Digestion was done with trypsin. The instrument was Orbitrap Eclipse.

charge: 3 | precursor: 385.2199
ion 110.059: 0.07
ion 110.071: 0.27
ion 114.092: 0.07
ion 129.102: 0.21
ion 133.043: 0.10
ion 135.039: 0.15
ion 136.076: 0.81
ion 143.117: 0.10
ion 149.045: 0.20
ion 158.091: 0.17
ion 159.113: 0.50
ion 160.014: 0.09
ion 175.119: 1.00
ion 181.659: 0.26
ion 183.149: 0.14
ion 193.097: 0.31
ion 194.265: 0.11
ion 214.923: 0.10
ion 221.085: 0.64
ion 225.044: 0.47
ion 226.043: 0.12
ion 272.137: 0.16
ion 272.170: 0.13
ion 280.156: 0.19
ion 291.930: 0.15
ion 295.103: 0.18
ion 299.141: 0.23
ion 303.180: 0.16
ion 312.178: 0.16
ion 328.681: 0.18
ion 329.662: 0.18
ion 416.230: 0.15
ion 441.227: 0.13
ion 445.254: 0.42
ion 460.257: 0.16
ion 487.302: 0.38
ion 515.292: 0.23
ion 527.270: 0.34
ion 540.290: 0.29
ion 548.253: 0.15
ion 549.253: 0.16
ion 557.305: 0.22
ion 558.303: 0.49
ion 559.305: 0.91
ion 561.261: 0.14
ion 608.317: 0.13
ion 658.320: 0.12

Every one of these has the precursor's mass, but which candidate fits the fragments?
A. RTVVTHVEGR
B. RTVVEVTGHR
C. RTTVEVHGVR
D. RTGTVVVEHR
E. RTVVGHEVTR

Chosen: D (RTGTVVVEHR). The number of matched b and y ions is 2 for A, 2 for B, 1 for C, 7 for D and 1 for E.

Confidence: 99%
Fragment assignments: 110.071 (imm H) | 158.091 (b3^2) | 175.119 (y1) | 312.178 (y2) | 416.230 (b4) | 441.227 (y3) | 487.302 (a5) | 515.292 (b5) | 540.290 (y4)